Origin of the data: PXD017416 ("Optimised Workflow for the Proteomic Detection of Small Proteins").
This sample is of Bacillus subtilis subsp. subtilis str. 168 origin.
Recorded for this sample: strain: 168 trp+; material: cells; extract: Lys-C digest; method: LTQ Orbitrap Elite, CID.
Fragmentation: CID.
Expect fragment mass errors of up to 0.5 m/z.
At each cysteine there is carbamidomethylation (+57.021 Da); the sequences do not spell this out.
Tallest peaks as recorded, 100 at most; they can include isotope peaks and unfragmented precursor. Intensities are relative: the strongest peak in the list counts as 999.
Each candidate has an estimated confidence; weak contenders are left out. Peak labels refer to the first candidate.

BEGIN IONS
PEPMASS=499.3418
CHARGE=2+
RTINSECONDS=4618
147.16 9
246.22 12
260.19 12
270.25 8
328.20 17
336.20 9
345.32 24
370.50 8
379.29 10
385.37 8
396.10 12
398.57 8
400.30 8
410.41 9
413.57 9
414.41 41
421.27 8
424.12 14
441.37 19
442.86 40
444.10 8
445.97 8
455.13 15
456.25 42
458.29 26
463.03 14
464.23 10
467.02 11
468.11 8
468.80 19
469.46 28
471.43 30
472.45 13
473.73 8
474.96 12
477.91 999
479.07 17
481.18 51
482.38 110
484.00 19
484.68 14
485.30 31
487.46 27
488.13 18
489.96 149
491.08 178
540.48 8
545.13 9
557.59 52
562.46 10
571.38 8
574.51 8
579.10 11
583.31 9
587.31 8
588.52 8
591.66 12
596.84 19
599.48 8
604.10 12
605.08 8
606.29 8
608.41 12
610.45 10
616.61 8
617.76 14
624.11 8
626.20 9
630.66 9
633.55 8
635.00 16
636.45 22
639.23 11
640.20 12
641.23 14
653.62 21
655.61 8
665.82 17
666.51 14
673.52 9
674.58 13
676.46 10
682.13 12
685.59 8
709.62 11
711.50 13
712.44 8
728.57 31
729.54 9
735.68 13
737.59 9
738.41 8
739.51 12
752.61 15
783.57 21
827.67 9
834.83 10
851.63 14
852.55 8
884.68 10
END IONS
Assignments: y3 +VVK 345.32 | y4 +L 458.29 | y5 +V 557.59 | y6 +K[+43.0058] 728.57 | y7^2+ +V 414.41 | y8^2+ +G 442.86 | b6 653.62 | b6-NH3 636.45 | precursor-H2O^2+ 489.96 | y6 isotope 729.54
Peptide call: LGVK[+43.0058]VLVVK [90%]
Modifications: carbamylation on K4 | Precursor mass error: -0.5 ppm | Residues the ladder does not order: V7-K9